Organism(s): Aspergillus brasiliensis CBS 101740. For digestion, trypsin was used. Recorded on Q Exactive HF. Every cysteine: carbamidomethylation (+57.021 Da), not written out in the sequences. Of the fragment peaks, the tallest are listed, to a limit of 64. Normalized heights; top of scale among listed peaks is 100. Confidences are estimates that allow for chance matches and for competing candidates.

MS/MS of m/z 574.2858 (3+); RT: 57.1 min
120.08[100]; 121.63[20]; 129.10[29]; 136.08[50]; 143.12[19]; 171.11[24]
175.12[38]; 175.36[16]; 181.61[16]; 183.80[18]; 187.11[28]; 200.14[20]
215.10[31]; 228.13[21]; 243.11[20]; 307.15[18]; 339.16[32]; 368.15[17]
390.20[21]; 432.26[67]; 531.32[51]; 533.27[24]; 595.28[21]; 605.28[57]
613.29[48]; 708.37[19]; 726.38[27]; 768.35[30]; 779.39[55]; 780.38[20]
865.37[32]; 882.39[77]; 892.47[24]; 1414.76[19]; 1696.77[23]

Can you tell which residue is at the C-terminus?
K (lysine).

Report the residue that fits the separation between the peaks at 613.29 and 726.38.
The spacing of 113.09 matches leucine or isoleucine (L/I), whose residue mass is 113.08.

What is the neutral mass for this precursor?
Taking the proton mass 1.00728 off the m/z and then multiplying by 3 gives 1719.836 Da.

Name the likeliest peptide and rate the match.
QNIEQLLNYSQNEK (confident)

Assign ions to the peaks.
882.39 y7+
605.28 y5+
136.08 Imm-Y
613.29 b5+
865.37 y7-NH3+
339.16 b3-NH3+
768.35 y6+
129.10 y1-H2O+
726.38 b6+
390.20 y3+
595.28 b5-H2O+
243.11 b2+
708.37 b6-H2O+

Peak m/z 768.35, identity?
For m/z 768.35, the assignment is y6+: the last 6 residues (YSQNEK), charge 1+.

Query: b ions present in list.
b2, b5 and b6.